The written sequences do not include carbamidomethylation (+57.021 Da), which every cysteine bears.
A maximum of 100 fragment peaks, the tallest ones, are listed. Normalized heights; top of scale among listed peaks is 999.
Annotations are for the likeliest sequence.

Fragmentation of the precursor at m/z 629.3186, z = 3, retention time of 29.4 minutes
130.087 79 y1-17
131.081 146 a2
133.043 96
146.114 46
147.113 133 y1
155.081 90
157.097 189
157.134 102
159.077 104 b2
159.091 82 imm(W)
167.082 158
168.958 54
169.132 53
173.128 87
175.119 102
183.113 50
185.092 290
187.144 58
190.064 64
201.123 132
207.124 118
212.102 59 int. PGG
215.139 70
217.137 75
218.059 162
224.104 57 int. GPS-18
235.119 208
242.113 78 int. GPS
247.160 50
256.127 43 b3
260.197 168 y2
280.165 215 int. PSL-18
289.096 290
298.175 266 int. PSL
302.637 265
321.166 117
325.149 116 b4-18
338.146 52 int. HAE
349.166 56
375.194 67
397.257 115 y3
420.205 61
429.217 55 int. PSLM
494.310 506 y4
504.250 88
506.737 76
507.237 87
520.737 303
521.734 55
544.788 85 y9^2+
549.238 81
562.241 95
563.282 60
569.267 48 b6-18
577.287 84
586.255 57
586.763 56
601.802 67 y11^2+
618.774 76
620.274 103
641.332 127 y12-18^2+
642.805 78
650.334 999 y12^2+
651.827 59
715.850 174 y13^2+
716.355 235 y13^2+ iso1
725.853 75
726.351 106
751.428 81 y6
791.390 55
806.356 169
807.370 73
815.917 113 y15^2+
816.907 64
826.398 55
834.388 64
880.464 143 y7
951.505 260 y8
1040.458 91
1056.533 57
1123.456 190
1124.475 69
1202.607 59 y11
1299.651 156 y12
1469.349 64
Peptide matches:
* TGPSLMPGGHAEAWPHIK [99%]
Mods: none | Molecular formula: C85H128N24O23S | Matched intensity: 46% | Bond coverage: 13 of 17 | From protein: 6-phosphogluconate dehydrogenase, decarboxylating (EmuJ_000846400, A0A068Y8L0) | Protein's organism: Echinococcus multilocularis | Residues the ladder does not order: T1-G2, S4-L5, A13-W14

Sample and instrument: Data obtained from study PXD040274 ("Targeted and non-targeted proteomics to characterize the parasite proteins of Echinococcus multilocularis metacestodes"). Sampled organism(s): Echinococcus multilocularis. Experimental condition: material: metacestode vesicle tissue; method: nanoLC C18, Q Exactive, data-dependent label-free. The digestion used trypsin. Which fragmentation method? HCD.